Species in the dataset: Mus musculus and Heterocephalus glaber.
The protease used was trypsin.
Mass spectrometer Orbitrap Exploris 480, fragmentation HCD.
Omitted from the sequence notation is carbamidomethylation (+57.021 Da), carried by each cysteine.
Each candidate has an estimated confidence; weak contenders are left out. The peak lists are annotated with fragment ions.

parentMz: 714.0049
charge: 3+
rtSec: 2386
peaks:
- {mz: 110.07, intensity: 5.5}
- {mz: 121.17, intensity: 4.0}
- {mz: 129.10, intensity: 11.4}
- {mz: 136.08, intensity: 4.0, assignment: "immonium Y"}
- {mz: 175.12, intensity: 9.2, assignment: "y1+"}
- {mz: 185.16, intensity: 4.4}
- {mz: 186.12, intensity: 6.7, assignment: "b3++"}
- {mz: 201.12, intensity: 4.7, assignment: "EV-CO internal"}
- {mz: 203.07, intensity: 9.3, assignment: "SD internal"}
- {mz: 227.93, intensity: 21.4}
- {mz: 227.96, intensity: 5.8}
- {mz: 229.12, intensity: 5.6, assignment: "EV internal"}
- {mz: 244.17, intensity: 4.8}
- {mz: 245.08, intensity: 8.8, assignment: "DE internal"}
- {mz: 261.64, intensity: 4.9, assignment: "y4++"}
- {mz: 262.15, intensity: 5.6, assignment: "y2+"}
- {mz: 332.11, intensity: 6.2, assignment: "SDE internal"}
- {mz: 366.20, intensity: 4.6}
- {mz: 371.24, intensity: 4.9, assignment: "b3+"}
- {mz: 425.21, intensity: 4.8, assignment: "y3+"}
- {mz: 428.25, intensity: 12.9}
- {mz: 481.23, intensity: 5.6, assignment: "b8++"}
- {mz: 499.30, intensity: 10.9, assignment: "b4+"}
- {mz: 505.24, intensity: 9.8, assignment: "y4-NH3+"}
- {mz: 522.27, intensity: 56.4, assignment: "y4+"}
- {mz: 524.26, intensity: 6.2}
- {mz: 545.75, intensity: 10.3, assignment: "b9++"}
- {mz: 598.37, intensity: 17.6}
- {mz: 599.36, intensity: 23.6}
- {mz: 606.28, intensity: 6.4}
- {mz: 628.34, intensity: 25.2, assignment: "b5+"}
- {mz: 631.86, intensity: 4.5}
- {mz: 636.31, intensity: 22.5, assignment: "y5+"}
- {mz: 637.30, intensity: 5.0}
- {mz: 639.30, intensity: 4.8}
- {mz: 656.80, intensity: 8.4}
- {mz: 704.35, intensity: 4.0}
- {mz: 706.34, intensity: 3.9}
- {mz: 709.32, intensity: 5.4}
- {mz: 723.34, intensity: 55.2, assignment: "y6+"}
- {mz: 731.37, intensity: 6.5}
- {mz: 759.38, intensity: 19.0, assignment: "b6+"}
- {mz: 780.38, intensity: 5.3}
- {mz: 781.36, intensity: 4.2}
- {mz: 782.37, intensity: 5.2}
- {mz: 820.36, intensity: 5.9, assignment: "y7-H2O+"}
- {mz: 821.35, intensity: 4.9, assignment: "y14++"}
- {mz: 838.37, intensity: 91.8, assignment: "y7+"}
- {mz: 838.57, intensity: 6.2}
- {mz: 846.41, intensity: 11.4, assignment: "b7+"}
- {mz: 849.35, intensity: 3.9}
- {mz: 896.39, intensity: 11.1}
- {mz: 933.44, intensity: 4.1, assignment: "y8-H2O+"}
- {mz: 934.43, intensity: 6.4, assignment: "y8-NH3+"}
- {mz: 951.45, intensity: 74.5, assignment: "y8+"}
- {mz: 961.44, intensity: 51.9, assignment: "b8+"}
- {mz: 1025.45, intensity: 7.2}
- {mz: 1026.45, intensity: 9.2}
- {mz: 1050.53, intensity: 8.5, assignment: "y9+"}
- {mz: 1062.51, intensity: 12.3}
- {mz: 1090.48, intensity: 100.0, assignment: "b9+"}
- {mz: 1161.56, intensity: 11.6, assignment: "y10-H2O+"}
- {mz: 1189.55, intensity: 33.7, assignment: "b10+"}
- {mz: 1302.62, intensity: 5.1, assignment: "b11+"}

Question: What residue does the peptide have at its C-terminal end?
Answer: Arginine, i.e. R.

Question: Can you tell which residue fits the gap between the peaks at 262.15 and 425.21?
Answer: The peaks are 163.06 apart, matching tyrosine (Y) with residue mass 163.06.

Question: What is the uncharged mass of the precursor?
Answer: M = (m/z − 1.00728) × 3 = 2138.993 Da.

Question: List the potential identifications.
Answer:
  TRIQEMSDEVLDSNPYSR - 0.99

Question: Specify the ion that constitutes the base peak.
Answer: The signal at m/z 1090.48 corresponds to b9+, namely the first 9 residues (TRIQEMSDE), charge 1+.